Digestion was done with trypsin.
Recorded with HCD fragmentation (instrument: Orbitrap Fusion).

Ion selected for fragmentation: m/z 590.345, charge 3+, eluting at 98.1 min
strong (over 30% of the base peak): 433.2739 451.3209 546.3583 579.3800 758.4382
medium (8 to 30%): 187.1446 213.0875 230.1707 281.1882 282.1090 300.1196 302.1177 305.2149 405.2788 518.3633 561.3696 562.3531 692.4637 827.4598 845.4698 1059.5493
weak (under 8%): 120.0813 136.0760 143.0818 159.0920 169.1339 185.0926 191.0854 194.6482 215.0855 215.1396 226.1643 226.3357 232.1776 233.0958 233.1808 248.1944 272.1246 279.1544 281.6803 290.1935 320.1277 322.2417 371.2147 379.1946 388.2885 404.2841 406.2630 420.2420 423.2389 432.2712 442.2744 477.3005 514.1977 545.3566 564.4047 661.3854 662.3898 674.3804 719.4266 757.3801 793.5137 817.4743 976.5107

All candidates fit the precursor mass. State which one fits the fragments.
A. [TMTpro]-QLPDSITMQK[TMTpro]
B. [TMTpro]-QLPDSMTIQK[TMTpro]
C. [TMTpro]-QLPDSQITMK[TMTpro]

Option B.

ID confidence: 0.99
Labelled peaks:
185.0926 → int(PD-CO)
187.1446 → int(TI-CO)
213.0875 → int(PD)
215.0855 → int(MT-H2O)
215.1396 → int(TI)
226.1643 → y1++
233.0958 → int(MT)
281.6803 → y2-NH3++
282.1090 → int(PDS-H2O)
290.1935 → y2++
300.1196 → int(PDS)
302.1177 → int(SMT-H2O)
305.2149 → cleaved tag
320.1277 → int(SMT)
405.2788 → a1+
433.2739 → b1+
451.3209 → y1+
518.3633 → a2+
546.3583 → b2+
561.3696 → y2-H2O+
562.3531 → y2-NH3+
579.3800 → y2+
692.4637 → y3+
758.4382 → b4+
793.5137 → y4+
817.4743 → a5+
827.4598 → b5-H2O+
845.4698 → b5+
976.5107 → b6+
1059.5493 → b7-H2O+